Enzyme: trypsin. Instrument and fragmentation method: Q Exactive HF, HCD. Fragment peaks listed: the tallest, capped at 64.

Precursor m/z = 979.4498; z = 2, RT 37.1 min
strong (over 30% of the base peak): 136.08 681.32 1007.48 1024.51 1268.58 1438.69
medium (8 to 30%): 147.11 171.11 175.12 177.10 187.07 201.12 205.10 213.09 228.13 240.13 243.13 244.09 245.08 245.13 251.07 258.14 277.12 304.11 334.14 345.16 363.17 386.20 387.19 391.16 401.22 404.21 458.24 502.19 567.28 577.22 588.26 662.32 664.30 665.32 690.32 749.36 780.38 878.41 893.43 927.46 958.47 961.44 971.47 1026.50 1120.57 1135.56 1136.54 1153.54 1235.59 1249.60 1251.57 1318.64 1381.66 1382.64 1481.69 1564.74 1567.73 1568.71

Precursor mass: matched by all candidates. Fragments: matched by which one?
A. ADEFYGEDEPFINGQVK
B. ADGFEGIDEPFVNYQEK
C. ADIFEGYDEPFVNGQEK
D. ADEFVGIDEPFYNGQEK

B
Matching the b and y ions to the spectrum gives 2 for A, 16 for B, 4 for C and 3 for D.

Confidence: fairly confident, 90%
Marked peaks:
ion	m/z
Imm-Y	136.08
y1	147.11
int GI	171.11
int GF-CO	177.10
b2	187.07
int GF	205.10
b3	244.09
int DE	245.08
int PF	245.13
y2-H2O	258.14
int FE	277.12
int GFE	334.14
a4	363.17
y3-H2O	386.20
y3-NH3	387.19
b4	391.16
y3	404.21
int PFVN	458.24
b5-H2O	502.19
y4	567.28
b6	577.22
a7	662.32
y5-NH3	664.30
y5	681.32
b7	690.32
int PFVNYQ	749.36
y7	927.46
y8-NH3	1007.48
y8	1024.51
y9	1153.54
y10	1268.58
y11	1381.66
y12	1438.69
y13	1567.73